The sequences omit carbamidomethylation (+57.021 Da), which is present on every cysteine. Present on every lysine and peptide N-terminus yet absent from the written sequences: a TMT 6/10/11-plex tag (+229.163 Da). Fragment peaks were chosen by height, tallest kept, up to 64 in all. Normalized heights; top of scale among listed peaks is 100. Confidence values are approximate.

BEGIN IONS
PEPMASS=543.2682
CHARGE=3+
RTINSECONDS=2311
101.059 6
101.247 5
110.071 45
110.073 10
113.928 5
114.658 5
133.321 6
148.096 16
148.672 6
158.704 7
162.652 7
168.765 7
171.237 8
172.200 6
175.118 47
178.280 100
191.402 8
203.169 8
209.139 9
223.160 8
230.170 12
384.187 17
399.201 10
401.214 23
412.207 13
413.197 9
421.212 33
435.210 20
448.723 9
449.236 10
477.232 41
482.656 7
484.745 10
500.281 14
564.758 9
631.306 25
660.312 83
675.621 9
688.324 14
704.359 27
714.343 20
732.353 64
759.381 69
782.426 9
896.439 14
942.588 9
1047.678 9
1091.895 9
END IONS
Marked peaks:
175.118  y(1) +R
401.214  y(3) +PE
500.281  y(4) +V
660.312  y(5) +C
759.381  y(6) +V
896.439  y(7) +H
448.723  y(7) 2+
477.232  b(2) +SC
631.306  b(4) +PG
732.353  b(5) +T
435.210  b(6) 2+ +H
484.745  b(7) 2+ +V
564.758  b(8) 2+ +C
384.187  y(3)-NH3
714.343  b(5)-H2O
449.236  a(2)
704.359  a(5)
110.071  immonium H
230.170  intact tag
Sequences that fit:
* SCPGTHVCVPER - high
Chemical formula: C64[13C]4H111N20[15N]O21S2 | Bonds covered: 8 of 11 | Precursor neutral mass: 1626.783 Da | Peptide ends: one end was not made by the enzyme | Residues the ladder does not order: S1-C2, P3-G4, P10-E11

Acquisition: Species listed for the study: Canis lupus familiaris and Angiostrongylus vasorum. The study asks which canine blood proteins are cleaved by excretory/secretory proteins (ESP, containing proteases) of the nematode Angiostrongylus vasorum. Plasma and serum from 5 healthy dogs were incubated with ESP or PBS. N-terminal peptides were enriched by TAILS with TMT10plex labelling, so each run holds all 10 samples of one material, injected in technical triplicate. Experimental condition: material: serum; health: healthy; tmt channels: Angiostrongylus vasorum ESP-treated and PBS control, 5 dogs each; extract: post-polymer N-terminal peptides (TAILS). The protein sample was treated with trypsin for digestion. The instrument was Orbitrap Fusion Lumos, and the fragmentation method was HCD.